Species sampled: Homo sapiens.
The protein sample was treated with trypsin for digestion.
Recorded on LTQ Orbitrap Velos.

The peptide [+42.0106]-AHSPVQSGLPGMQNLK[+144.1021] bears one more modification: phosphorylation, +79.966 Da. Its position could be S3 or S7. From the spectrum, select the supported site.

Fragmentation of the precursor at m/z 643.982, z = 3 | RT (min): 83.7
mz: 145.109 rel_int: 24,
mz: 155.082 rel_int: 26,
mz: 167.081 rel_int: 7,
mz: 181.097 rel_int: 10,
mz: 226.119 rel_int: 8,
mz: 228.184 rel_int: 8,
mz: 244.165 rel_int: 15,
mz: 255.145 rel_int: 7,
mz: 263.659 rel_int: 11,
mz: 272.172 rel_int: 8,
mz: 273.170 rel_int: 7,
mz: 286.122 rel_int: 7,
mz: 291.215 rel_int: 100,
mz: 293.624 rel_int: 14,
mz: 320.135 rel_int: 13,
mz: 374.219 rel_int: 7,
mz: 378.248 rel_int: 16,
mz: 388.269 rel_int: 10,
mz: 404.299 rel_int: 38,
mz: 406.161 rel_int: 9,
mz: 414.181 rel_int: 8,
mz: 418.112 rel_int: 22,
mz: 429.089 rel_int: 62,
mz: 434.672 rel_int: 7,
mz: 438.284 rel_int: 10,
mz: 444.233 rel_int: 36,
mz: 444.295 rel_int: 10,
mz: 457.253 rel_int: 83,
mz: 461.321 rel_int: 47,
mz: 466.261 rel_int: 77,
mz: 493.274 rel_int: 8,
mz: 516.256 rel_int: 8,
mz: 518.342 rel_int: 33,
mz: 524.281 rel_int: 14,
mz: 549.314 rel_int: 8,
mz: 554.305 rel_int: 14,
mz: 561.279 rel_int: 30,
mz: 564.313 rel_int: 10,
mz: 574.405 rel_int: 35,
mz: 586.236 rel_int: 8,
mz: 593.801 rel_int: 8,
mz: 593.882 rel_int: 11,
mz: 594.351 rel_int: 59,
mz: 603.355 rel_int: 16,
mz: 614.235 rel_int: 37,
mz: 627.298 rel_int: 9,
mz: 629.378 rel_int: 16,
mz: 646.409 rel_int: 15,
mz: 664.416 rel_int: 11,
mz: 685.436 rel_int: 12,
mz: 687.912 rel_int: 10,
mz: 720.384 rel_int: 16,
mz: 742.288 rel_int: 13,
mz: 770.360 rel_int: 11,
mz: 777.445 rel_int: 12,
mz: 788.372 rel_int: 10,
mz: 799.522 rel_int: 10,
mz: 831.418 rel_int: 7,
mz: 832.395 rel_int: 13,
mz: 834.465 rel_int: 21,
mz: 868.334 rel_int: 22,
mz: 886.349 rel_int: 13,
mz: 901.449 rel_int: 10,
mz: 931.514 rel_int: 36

Site = S3; peptide = [+42.0106]-AHS[+79.9663]PVQSGLPGMQNLK[+144.1021]. Compatible with b3 at 418.112, b5 at 614.235 and b6 at 742.288: S3. Not compatible: S7.

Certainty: very strong
Peaks accounted for:
| m/z | ion |
|---|---|
| 145.109 | cleaved tag |
| 155.082 | internal-PG |
| 286.122 | internal-PGM |
| 291.215 | y1 |
| 320.135 | b3-H3PO4 |
| 404.299 | y2 |
| 406.161 | b7-H2O++ |
| 414.181 | internal-PGMQ |
| 418.112 | b3 |
| 434.672 | b8-H2O++ |
| 466.261 | y7++ |
| 516.256 | b5-H3PO4 |
| 518.342 | y3 |
| 586.236 | a5 |
| 614.235 | b5 |
| 629.378 | y4-NH3 |
| 646.409 | y4 |
| 742.288 | b6 |
| 777.445 | y5 |
| 788.372 | b8-H3PO4 |
| 831.418 | y14-H2O++ |
| 834.465 | y6 |
| 868.334 | b8-H2O |
| 886.349 | b8 |
| 901.449 | b9-H3PO4 |
| 931.514 | y7 |